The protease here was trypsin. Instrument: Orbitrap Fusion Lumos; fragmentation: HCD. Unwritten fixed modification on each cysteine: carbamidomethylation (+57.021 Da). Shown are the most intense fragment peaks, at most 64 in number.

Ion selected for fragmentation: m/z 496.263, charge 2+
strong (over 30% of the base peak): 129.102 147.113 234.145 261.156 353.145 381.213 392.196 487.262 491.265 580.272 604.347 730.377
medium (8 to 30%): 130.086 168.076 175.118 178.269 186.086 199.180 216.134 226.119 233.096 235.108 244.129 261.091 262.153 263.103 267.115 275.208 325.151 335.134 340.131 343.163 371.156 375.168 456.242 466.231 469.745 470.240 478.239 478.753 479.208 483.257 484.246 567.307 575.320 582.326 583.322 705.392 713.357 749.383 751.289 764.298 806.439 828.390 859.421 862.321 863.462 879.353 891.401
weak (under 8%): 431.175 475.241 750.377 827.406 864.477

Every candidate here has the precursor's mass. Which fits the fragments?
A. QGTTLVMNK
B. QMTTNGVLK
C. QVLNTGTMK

Answer: A

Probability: 0.99
Annotated peaks:
147.113 → y1
261.156 → y2
392.196 → y3
491.265 → y4
604.347 → y5
705.392 → y6
806.439 → y7
863.462 → y8
186.086 → b2
129.102 → y1-H2O
130.086 → y1-NH3
244.129 → y2-NH3
375.168 → y3-NH3
168.076 → b2-H2O
371.156 → b4-NH3
483.257 → b5-H2O
484.246 → b5-NH3
582.326 → b6-H2O
713.357 → b7-H2O
827.406 → b8-H2O
828.390 → b8-NH3
487.262 → precursor-H2O++